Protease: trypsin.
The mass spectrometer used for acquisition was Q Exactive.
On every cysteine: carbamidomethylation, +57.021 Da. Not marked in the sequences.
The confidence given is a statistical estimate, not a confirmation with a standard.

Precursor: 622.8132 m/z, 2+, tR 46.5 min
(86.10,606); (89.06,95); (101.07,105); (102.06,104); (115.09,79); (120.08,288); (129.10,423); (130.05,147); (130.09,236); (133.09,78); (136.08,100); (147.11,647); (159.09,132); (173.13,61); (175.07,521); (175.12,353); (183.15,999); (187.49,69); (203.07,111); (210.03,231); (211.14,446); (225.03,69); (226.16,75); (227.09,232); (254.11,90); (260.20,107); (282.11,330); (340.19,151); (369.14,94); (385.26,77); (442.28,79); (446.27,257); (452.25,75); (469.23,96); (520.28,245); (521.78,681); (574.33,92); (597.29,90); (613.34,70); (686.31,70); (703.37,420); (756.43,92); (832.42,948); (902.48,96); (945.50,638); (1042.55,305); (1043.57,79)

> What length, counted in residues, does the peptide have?
10 residues.

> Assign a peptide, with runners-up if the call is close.
1. DSPLEEQWLK [0.99]

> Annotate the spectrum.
[(86.10, "Imm-L/I"), (101.07, "Imm-Q"), (102.06, "Imm-E"), (129.10, "y1-H2O+"), (130.09, "y1-NH3+"), (147.11, "y1+"), (159.09, "Imm-W"), (175.07, "a2+"), (183.15, "internal PL-CO"), (203.07, "b2+"), (211.14, "internal PL"), (260.20, "y2+"), (282.11, "b3-H2O+"), (340.19, "internal PLE"), (446.27, "y3+"), (469.23, "internal PLEE"), (521.78, "y8++"), (574.33, "y4+"), (597.29, "internal PLEEQ"), (703.37, "y5+"), (832.42, "y6+"), (945.50, "y7+"), (1042.55, "y8+")]